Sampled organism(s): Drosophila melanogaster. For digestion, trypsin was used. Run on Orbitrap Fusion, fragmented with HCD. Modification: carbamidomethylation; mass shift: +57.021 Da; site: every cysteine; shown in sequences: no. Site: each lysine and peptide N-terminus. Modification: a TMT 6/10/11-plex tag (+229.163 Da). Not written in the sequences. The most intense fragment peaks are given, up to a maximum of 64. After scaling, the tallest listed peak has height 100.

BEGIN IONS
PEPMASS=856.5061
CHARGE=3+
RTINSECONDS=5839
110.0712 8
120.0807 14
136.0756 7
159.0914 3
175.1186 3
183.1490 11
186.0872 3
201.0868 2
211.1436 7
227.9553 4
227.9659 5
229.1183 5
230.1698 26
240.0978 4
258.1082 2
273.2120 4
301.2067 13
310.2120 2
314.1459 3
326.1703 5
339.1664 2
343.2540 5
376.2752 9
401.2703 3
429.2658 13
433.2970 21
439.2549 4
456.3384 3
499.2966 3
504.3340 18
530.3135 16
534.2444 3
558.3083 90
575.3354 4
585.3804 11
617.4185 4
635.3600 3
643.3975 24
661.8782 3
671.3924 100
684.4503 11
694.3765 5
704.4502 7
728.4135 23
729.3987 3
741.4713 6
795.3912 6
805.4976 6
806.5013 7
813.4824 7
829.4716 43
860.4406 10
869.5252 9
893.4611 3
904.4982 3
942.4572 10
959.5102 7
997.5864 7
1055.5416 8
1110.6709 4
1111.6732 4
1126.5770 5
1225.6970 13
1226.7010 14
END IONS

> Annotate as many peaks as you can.
376.2752 → y1
433.2970 → y2
504.3340 → y3
617.4185 → y4
704.4502 → y5
805.4976 → y6
343.2540 → b1
456.3384 → b2
585.3804 → b3
684.4503 → b4
741.4713 → b5
869.5252 → b6
997.5864 → b7
1110.6709 → b8
1225.6970 → b9
230.1698 → whole tag
1111.6732 → b8 iso1
1226.7010 → b9 iso1

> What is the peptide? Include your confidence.
* LIEVGQQIDPIVEVTSLAGK [99%]